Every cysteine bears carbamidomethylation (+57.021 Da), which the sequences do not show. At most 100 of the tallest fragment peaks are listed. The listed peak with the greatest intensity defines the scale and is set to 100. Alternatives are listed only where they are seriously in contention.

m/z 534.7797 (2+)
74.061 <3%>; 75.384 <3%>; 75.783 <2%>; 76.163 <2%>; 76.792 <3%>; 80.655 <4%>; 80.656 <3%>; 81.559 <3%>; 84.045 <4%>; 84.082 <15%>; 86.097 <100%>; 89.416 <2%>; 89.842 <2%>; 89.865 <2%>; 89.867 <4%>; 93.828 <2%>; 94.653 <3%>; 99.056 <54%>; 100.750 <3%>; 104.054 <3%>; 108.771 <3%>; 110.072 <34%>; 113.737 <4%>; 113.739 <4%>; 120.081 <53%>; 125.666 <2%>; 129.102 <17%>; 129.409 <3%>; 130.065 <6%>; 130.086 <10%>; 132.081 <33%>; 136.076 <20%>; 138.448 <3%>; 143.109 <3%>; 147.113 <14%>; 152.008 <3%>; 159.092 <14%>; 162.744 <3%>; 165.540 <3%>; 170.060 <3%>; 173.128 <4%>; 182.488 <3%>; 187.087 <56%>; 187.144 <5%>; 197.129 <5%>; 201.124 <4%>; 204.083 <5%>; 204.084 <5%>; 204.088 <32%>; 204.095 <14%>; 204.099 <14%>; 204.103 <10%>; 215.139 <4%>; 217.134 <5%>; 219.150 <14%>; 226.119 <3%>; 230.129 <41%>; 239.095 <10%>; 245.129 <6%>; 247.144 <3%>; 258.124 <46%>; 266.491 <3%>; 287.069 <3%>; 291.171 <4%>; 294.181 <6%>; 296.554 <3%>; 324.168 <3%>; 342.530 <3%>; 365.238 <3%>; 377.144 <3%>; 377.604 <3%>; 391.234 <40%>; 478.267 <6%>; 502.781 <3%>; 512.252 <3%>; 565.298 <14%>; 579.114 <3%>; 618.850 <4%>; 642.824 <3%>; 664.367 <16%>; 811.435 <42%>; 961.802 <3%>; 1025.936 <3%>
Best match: AWFVSSPFK
Conf.: near certain
Modifications: none | Precursor mass error: +0.8 ppm | Bond coverage: 7 of 8 | Precursor neutral mass: 1067.545 Da
What each peak is: 84.082 -> imm(K-17); 120.081 -> imm(F); 129.102 -> y1-18; 130.086 -> y1-17; 147.113 -> y1; 159.092 -> imm(W); 230.129 -> a2; 258.124 -> b2; 294.181 -> y2; 391.234 -> y3; 478.267 -> y4; 565.298 -> y5; 664.367 -> y6; 811.435 -> y7

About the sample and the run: The sample was digested using trypsin. Note that the instrument was Q Exactive.